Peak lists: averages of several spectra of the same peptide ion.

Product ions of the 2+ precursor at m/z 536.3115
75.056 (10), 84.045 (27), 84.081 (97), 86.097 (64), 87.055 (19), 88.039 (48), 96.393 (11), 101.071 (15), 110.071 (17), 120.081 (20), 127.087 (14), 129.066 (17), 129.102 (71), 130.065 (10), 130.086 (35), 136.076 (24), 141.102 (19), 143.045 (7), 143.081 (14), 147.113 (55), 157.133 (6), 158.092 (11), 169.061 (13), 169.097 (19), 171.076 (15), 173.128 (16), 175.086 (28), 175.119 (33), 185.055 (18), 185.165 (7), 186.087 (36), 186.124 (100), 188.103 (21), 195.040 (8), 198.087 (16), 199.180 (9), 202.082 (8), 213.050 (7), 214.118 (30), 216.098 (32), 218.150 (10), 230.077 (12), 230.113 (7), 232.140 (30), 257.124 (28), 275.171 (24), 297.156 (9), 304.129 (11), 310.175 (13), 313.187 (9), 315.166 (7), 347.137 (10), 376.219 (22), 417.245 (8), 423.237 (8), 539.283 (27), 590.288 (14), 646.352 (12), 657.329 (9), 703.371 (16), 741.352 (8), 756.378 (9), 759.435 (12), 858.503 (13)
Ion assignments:
- imm Q-NH3, 84.045
- imm K-NH3, 84.081
- imm L/I, 86.097
- a_1, 87.055
- imm Q, 101.071
- y_1-H2O, 129.102
- y_1-NH3, 130.086
- y_1, 147.113
- a_2, 186.124
- b_2, 214.118
- b_3, 313.187
- y_6-NH3++, 315.166
- y_4, 417.245
- y_6, 646.352
- y_7, 759.435
- y_8, 858.503
Peptide call: NVVLTQNGVK
Chance of being right: 0.99
Calculated monoisotopic mass: 1070.6084 Da; Cleavages seen: 5 of 9; Source protein: Putative polysaccharide export protein GfcE (gfcE, P0A932); Protein positions: 212-221; Species: Escherichia coli; Order not fixed by the main ion series: N1-V2, T5-Q6, N7-V9

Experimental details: Sample from Escherichia coli. Acquired with HCD fragmentation.